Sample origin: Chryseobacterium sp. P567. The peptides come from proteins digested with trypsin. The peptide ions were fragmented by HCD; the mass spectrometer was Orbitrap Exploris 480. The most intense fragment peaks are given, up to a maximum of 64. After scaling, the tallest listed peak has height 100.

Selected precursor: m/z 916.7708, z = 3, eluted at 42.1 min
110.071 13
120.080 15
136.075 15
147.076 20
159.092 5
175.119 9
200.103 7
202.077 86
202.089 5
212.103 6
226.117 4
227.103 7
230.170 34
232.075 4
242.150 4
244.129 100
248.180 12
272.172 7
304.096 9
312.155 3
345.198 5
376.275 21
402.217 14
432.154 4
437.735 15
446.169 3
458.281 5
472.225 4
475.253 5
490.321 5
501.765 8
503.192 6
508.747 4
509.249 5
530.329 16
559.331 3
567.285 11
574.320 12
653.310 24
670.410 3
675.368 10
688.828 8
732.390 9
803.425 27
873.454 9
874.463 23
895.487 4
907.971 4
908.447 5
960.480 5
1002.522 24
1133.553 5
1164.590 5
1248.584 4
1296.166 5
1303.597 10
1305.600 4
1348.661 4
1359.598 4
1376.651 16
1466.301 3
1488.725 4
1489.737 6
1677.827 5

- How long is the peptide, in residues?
  A total of 25 residues.

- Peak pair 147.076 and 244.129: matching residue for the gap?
  The distance between the peaks is 97.053, which fits the residue mass of proline (P), 97.053.

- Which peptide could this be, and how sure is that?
  (+229.16)-NMVTGAAQMDGAILVC(+57.02)AATDGPMPQ [secure, 99%]

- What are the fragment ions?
  y1 147.076; int GAA 200.103; y2-18 226.117; y2-17 227.103; intact tag 230.170; int GAI 242.150; y2 244.129; int MDG 304.096; int QMDG 432.154; int AQMD 446.169; y4 472.225; b2 475.253; b3 574.320; b4 675.368; b5 732.390; b6 803.425; b7 874.463; b8 1002.522; b9 1133.553; b10 1248.584; b11 1305.600; a12 1348.661; b12 1376.651; b13 1489.737

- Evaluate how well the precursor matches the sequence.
  Since the calculated m/z is 916.7724, the error works out to -1.7 ppm.

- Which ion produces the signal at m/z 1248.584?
  At m/z 1248.584: b10, corresponding to the first 10 residues (NMVTGAAQMD), charge 1+.

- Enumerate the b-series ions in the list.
  b2, b3, b4, b5, b6, b7, b8, b9, b10, b11, b12 and b13.